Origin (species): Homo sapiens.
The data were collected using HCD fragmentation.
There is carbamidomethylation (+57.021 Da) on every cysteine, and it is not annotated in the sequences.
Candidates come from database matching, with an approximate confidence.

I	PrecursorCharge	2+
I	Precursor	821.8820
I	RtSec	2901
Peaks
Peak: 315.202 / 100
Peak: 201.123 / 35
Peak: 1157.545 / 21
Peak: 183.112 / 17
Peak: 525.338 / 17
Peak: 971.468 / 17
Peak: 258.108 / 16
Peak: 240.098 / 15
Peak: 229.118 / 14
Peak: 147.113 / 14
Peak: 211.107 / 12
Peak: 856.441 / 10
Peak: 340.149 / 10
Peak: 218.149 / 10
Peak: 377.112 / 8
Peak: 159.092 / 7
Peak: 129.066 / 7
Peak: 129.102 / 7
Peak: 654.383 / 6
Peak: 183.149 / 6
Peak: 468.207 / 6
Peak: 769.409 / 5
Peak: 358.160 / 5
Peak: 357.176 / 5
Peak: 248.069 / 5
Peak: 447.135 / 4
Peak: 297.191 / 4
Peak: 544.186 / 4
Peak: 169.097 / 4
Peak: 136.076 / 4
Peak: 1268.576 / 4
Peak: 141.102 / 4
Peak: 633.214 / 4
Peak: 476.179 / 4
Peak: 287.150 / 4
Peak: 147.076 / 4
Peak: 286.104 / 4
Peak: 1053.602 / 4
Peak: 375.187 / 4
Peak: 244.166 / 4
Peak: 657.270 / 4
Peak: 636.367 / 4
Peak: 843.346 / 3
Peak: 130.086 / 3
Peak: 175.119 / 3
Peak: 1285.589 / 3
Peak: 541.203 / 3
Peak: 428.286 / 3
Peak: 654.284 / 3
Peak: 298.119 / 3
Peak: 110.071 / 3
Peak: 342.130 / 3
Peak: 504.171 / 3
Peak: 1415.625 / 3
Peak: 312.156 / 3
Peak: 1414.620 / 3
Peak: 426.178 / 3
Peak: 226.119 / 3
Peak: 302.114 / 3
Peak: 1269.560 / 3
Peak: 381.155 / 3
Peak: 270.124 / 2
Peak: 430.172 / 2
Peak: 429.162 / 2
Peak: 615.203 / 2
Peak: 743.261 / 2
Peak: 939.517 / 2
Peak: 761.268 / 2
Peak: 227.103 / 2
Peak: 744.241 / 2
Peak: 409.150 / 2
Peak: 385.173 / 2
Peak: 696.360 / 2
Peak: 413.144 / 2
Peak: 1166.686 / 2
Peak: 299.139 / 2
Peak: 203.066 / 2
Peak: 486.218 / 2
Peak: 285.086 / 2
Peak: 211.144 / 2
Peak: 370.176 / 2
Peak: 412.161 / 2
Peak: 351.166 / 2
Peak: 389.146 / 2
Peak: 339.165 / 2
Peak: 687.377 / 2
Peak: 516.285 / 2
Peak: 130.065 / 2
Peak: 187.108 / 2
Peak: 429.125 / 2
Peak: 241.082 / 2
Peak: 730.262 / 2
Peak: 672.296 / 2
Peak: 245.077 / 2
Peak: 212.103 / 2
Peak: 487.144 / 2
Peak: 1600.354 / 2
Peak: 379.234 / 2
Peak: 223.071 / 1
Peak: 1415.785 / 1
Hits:
  EVEQWDSDEPIPAK | 99%
Monoisotopic mass: 1641.7522 Da
Error: -1.7 ppm
Backbone bonds with an ion: 12 of 13
Identified fragments: y1 at 147.113; y2 at 218.149; y3 at 315.202; y4 at 428.286; y5 at 525.338; y6 at 654.383; y7 at 769.409; y8 at 856.441; y9 at 971.468; y10 at 1157.545; b2 at 229.118; b3 at 358.160; b4 at 486.218; b5 at 672.296; y1-18 at 129.102; y1-17 at 130.086; y3-18 at 297.191; y6-18 at 636.367; y11-17 at 1268.576; b2-18 at 211.107; b3-18 at 340.149; b4-18 at 468.207; b5-18 at 654.284; a2 at 201.123; PA-28 internal at 141.102; PA internal at 169.097; PI-28 internal at 183.149; DS internal at 203.066; PI internal at 211.144; EP internal at 227.103; EQ-18 internal at 240.098; DE internal at 245.077; EQ internal at 258.108; WD internal at 302.114; VEQ-18 internal at 339.165; DEP internal at 342.130; VEQ internal at 357.176; PIPA internal at 379.234; WDS internal at 389.146; SDEP internal at 429.162; QWD internal at 430.172; DSDE internal at 447.135; WDSD internal at 504.171; Imm-W at 159.092